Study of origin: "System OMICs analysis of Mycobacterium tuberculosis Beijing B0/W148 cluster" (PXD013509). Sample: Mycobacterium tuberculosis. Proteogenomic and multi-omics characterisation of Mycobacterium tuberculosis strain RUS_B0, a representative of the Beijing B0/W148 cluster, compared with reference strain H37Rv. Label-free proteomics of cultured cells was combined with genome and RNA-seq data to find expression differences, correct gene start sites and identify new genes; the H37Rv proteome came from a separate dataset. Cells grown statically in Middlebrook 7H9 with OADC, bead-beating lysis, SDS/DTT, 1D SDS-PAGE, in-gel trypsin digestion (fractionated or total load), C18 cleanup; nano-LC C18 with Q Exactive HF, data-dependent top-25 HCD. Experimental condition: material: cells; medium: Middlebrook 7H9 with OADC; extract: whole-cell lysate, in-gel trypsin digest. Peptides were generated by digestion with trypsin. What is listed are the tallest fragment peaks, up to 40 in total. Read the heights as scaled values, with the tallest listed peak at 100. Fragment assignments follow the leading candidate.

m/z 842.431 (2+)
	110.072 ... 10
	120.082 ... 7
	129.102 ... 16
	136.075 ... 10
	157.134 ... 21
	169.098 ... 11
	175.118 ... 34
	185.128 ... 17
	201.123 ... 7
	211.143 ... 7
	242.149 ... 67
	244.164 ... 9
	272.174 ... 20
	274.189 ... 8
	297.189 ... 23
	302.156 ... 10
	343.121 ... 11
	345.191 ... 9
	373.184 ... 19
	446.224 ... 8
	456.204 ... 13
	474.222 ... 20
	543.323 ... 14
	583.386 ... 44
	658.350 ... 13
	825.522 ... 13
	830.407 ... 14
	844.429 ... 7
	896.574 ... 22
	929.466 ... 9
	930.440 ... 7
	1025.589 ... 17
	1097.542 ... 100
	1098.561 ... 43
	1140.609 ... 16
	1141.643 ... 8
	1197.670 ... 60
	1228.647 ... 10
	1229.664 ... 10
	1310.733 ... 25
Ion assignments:
175.118 y1
201.123 a2
272.174 y2
446.224 a5
456.204 b5-H2O
474.222 b5
543.323 y5
658.350 y6
830.407 y8
929.466 y9
1097.542 y11
Leading candidate: IDTSGLPAVGDDATVPR
Certainty: firm
Mods: none
Calculated monoisotopic mass: 1682.8475 Da
Intensity explained: 32%
Bond coverage: 8 of 16
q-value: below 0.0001
Source protein: Signal recognition particle receptor FtsY (ftsY, P9WGD9)
Protein positions: 70-86
Organism: Mycobacterium tuberculosis